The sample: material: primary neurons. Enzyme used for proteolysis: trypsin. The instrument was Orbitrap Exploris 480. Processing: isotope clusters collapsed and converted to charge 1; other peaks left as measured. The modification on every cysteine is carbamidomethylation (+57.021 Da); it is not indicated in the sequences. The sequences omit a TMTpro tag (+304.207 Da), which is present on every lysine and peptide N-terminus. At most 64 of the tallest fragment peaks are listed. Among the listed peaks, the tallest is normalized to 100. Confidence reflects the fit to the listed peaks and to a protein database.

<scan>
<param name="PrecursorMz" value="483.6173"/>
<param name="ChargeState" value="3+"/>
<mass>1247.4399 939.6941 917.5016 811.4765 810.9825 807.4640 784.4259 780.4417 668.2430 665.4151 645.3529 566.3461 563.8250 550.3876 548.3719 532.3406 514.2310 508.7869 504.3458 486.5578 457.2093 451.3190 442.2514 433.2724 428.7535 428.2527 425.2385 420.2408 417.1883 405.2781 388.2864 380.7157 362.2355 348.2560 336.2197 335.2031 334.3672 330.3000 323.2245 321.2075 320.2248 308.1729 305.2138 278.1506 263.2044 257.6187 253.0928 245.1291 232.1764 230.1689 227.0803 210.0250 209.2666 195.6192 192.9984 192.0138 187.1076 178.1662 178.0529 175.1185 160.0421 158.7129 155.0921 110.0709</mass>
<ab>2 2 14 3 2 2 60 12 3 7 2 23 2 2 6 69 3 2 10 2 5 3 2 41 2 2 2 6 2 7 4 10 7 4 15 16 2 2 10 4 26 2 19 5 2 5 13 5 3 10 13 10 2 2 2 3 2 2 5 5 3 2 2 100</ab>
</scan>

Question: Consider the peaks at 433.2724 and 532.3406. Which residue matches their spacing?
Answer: The spacing of 99.0682 matches valine (V), whose residue mass is 99.0684.

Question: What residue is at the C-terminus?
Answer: Aspartate (D)

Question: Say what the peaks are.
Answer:
566.3461: y2 +KD
665.4151: y3 +V
780.4417: y4 +D
917.5016: y5 +H
508.7869: y6^2 +V
362.2355: b1 +G
433.2724: b2 +A
532.3406: b3 +V
335.2031: b4^2 +H
784.4259: b5 +D
442.2514: b6^2 +V
405.2781: a2
504.3458: a3
253.0928: internal HD
308.1729: internal AVH
110.0709: H immonium
305.2138: intact tag

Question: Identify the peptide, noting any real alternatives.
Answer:
  GAVHDVKD (99%)

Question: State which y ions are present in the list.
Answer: y2, y3, y4, y5 and y6.